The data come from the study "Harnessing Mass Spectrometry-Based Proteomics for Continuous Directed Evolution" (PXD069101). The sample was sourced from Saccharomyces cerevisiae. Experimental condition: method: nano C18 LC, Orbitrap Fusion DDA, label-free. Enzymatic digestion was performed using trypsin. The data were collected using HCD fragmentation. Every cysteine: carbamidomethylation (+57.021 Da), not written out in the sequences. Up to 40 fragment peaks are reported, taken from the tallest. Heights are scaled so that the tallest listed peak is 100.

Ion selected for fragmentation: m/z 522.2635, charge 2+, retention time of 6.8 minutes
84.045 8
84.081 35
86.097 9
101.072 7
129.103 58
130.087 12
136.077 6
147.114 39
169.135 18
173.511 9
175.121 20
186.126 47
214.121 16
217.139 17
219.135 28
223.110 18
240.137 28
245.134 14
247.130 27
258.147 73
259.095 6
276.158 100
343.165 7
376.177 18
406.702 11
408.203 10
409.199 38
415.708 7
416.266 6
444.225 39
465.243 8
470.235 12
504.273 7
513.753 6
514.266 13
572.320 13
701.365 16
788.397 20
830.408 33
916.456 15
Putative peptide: NVEEKPGDR, firm
Modified residues: none
Formula: C42H70N14O17
Calculated monoisotopic mass: 1042.5043 Da
Mass error: +7.8 ppm
Explained intensity: 30%
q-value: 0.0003
Organism: Saccharomyces cerevisiae
Specificity: one end was not made by the enzyme
Stretches of unproven order: P6-D8
Matched peaks: y1 175.121, y4 444.225, y5 572.320, y6 701.365, y7 830.408, y7(2+) 415.708, y8(2+) 465.243, b2 214.121, b3 343.165, y7-H2O(2+) 406.702, a2 186.126, precursor-NH3(2+) 513.753, immonium E-H2O 84.045, immonium K-NH3 84.081